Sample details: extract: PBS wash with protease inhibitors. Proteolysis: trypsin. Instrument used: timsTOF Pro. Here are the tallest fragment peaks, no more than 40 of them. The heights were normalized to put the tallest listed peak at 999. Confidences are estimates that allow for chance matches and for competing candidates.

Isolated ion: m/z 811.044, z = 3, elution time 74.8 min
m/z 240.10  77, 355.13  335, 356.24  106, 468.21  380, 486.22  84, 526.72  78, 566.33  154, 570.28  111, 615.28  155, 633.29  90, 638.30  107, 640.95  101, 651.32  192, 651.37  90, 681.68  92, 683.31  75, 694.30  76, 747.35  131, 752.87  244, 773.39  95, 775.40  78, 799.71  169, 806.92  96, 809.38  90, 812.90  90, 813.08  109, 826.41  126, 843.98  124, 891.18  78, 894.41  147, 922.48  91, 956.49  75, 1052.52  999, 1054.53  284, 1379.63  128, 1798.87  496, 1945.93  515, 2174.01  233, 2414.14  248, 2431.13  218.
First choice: EQDLFFFHDLSPGSC[Carbamidomethyl]FFLPK
Assignment confidence: strong
Modified residues: carbamidomethylation on C15; Chemical formula: C116H159N25O31S; Calculated monoisotopic mass: 2430.1355 Da; Backbone bonds with an ion: 6 of 19; Stretches of unproven order: E1-L4, H8-L10, P12-K20
Marked peaks: b2-H2O at 240.10 | b3-H2O at 355.13 | b4-H2O at 468.21 | b4 at 486.22 | y10++ at 570.28 | b5-H2O at 615.28 | b5 at 633.29 | b10-NH3++ at 638.30 | y13++ at 752.87 | y14++ at 826.41 | y9 at 1052.52 | b11 at 1379.63 | y15 at 1798.87 | y16 at 1945.93